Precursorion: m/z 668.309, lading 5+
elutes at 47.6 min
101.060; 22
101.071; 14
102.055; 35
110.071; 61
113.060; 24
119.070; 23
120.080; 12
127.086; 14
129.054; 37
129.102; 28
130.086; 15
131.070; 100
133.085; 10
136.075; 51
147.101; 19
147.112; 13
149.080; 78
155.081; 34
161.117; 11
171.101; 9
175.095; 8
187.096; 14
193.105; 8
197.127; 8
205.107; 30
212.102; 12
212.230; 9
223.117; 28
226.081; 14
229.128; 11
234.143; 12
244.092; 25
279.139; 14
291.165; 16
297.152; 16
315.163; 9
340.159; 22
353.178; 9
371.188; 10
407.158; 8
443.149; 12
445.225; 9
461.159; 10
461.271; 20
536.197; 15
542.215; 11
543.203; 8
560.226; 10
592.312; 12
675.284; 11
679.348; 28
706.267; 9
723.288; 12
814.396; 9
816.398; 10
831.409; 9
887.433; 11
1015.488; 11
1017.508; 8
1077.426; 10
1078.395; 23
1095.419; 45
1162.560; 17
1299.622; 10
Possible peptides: {"SGNSDVYENEIPGGQYTNLHFQAHSMGLGSK": 0.99}
Elemental formula: C143H213N41O50S
Explained intensity: 48%
Backbone bonds with an ion: 16 of 30
Protein's organism: Homo sapiens
Order not shown by the fragments: S1-D5, E8-E10, I11-Y16, T17-L19, G27-L28
Peak assignments:
101.071  Imm-Q
102.055  Imm-E
110.071  Imm-H
120.080  Imm-F
129.102  y1-H2O+
130.086  y1-NH3+
136.075  Imm-Y
147.112  y1+
212.102  int. PGG
234.143  y2+
291.165  y3+
315.163  int. GLGS
340.159  int. PGGQ
443.149  b5-H2O+
461.159  b5+
461.271  y5+
536.197  int. YENE
542.215  b6-H2O+
543.203  b6-NH3+
560.226  b6+
592.312  y6+
679.348  y7+
706.267  b7-NH3+
723.288  b7+
814.396  y15++
816.398  y8+
887.433  y9+
1015.488  y10+
1078.395  b10-NH3+
1095.419  b10+
1162.560  y11+
1299.622  y12+

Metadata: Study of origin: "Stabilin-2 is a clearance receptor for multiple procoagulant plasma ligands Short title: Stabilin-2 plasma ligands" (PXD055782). In terms of species, the sample is from Homo sapiens. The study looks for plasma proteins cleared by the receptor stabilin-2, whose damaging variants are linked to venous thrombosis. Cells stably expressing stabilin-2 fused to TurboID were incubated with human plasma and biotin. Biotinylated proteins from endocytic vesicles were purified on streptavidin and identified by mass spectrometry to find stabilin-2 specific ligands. Experimental condition: material: cultured cells incubated with human plasma; treatment: human plasma and biotin (TurboID proximity labeling); extract: streptavidin pull-down of biotinylated proteins. Proteins were proteolysed with trypsin. Spectra were acquired by HCD fragmentation; the instrument was Q Exactive.